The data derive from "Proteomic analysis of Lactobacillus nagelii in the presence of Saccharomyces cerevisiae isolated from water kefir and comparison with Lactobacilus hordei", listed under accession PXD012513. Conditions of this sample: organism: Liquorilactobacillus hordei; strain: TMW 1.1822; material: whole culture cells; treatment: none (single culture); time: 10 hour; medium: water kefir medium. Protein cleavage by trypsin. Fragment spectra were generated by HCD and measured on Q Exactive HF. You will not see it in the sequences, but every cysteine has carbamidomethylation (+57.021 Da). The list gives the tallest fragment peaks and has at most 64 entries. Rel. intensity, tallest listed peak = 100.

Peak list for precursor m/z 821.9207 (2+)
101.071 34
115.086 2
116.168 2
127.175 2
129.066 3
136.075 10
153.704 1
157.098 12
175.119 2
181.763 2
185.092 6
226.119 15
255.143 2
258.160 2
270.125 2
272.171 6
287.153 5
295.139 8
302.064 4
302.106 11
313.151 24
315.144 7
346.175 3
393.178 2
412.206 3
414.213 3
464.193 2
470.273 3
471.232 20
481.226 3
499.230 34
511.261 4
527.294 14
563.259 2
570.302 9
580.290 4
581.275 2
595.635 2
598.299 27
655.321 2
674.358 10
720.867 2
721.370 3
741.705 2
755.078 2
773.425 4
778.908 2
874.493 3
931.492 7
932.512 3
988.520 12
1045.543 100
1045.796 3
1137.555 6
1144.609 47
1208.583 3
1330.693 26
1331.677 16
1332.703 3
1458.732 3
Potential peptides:
1. SPQWVGGGTVFGPTPR 0.99
PTMs: none
Formula: C75H111N21O21
Matched intensity: 82%
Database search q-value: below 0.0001
Annotation:
1045.543 → y11
1144.609 → y12
499.230 → b4
101.071 → immonium Q
598.299 → b5
1330.693 → y13
313.151 → b3
471.232 → a4
226.119 → int PQ
527.294 → y5
988.520 → y10
157.098 → a2
674.358 → y6
570.302 → a5
295.139 → b3-H2O
931.492 → y9
315.144 → int QW
185.092 → b2
272.171 → y2
287.153 → int QW-CO
580.290 → b5-H2O
773.425 → y7
470.273 → y4
481.226 → b4-H2O
414.213 → int QWV
1458.732 → y14
721.370 → y14-NH3^2+
655.321 → b6
581.275 → b5-NH3
720.867 → y14-H2O^2+
255.143 → y2-NH3
175.119 → y1